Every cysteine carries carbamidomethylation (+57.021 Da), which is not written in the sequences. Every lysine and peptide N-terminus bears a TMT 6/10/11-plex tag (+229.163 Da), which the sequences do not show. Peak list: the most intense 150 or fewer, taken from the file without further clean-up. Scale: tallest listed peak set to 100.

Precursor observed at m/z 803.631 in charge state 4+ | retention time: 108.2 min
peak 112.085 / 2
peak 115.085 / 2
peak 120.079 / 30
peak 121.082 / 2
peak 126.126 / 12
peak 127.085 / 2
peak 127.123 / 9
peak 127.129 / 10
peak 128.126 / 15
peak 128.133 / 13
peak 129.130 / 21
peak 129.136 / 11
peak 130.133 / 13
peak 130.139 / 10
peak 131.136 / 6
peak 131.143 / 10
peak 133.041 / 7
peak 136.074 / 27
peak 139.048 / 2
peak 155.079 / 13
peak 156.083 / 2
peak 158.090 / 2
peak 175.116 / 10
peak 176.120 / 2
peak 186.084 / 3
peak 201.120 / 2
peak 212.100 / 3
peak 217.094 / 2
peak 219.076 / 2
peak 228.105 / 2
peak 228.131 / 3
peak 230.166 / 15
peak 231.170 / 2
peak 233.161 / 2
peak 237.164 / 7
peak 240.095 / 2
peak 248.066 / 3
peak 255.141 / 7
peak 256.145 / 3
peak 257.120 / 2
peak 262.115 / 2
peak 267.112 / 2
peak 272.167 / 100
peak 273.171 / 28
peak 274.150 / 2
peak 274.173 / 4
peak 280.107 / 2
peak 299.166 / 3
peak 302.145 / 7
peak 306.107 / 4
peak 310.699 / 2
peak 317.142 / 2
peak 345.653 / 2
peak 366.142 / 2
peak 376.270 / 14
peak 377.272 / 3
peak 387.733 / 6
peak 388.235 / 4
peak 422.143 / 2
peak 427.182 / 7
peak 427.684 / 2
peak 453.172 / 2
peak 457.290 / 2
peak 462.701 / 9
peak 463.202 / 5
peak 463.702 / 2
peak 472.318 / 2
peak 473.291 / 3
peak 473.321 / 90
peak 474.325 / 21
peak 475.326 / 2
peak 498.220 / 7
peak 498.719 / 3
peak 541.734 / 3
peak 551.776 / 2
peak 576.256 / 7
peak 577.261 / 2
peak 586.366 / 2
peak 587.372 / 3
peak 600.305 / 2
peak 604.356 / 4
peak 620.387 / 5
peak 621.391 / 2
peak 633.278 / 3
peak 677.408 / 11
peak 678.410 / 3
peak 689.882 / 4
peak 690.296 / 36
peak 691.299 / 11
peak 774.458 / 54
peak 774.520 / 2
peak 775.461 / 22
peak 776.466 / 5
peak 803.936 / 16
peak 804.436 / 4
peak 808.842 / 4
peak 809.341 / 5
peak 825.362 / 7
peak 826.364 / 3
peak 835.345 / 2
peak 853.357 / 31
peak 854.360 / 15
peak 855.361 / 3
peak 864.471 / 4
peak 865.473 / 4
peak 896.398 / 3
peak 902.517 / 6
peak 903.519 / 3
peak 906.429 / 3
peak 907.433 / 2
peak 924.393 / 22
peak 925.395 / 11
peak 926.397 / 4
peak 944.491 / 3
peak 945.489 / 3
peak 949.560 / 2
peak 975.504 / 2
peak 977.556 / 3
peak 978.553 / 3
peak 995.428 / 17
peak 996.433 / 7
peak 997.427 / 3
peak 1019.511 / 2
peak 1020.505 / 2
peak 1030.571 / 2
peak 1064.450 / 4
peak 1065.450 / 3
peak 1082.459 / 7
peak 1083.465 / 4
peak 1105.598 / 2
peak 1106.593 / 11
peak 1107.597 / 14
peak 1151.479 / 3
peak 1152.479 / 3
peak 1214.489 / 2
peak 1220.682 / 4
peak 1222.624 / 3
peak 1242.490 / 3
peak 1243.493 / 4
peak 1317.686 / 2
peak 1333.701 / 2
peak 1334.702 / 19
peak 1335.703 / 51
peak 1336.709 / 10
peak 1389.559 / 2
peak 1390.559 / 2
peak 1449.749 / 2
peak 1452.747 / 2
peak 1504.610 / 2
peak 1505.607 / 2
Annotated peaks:
376.270  y1 +K
473.321  y2 +P
237.164  y2++
620.387  y3 +F
310.699  y3++
677.408  y4 +G
774.458  y5 +P
387.733  y5++
902.517  y7 +GA
1030.571  y8 +Q
576.256  b3 +ACD
633.278  b4 +G
690.296  b5 +G
853.357  b6 +Y
924.393  b7 +A
995.428  b8 +A
1082.459  b9 +S
1242.490  b10 +C
1389.559  b11 +F
835.345  b6-H2O
1064.450  b9-H2O
825.362  a6
896.398  a7
1214.489  a10
127.085  int. PG-CO
155.079  int. PG
158.090  int. QG-CO
186.084  int. QG
201.120  int. LS
219.076  int. AM[Oxidation]
228.131  int. NL
248.066  int. SC
257.120  int. QGA
262.115  int. FN
299.166  int. LQG
302.145  int. PGF
306.107  int. SAM[Oxidation]
366.142  int. AM[Oxidation]F
422.143  int. CFN
453.172  int. SAM[Oxidation]F
120.079  imm(F)
133.041  imm(C(cam))
136.074  imm(Y)
230.166  cleaved tag
126.126  tag reporter
127.123  tag reporter
127.129  tag reporter
128.126  tag reporter
128.133  tag reporter
129.130  tag reporter
129.136  tag reporter
130.133  tag reporter
130.139  tag reporter
131.136  tag reporter
131.143  tag reporter
121.082  imm(F) M+1
156.083  int. PG M+1
231.170  cleaved tag M+1
377.272  y1 M+1
388.235  y5++ M+1
474.325  y2 M+1
475.326  y2 M+2
577.261  b3 M+1
621.391  y3 M+1
678.410  y4 M+1
691.299  b5 M+1
775.461  y5 M+1
776.466  y5 M+2
826.364  a6 M+1
854.360  b6 M+1
855.361  b6 M+2
903.519  y7 M+1
925.395  b7 M+1
926.397  b7 M+2
996.433  b8 M+1
997.427  b8 M+2
1065.450  b9-H2O M+1
1083.465  b9 M+1
1243.493  b10 M+1
1390.559  b11 M+1
Leading candidate: ACDGGYAASCFNLSAM[Oxidation]FLQGAPGFPK
Assignment confidence: 0.99
Modifications: oxidation on M16 | Intensity explained: 63% | Bonds covered: 16 of 25 | Precursor neutral mass: 3210.495 Da

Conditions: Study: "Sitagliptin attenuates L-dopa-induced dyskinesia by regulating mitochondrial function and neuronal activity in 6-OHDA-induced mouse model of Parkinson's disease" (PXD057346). The biological source of the sample is Mus musculus. Recorded for this sample: run type: fraction series; material: striatum; mixed conditions: vehicle + L-dopa and sitagliptin + L-dopa; fraction: fraction 01. The sample was digested using trypsin. Note that the data were acquired on Orbitrap Exploris 240 with HCD fragmentation.